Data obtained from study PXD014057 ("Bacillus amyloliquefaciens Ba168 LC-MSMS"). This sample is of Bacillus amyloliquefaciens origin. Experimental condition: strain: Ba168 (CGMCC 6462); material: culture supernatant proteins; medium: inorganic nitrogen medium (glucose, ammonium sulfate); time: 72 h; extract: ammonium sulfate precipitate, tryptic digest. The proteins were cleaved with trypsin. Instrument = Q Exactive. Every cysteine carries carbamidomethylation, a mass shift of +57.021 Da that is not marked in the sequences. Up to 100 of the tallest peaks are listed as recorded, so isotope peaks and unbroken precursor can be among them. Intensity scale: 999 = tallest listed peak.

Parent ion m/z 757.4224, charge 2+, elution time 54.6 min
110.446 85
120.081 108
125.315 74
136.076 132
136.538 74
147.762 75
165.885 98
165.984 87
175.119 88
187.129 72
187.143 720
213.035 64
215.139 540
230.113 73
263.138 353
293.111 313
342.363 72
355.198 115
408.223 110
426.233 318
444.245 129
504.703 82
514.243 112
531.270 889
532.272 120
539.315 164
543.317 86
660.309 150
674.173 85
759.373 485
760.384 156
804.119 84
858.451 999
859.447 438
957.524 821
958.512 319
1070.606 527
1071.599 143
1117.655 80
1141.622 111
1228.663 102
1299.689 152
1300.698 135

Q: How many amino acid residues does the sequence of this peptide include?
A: A total of 15 residues.

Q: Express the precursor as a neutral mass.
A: Multiplying (m/z − 1.00728) by 2 gives a neutral mass of 1512.830 Da.

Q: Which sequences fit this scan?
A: TIASALVVVEPGAMR (prob. 99%)

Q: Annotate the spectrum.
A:
175.119: y1
531.270: y5
660.309: y6
759.373: y7
858.451: y8
957.524: y9
1070.606: y10
1141.622: y11
1228.663: y12
1299.689: y13
215.139: b2
444.245: b5
514.243: y5-NH3
355.198: b4-H2O
426.233: b5-H2O
539.315: b6-H2O
187.143: a2
230.113: int. ASA
532.272: y5+i
1300.698: y13+i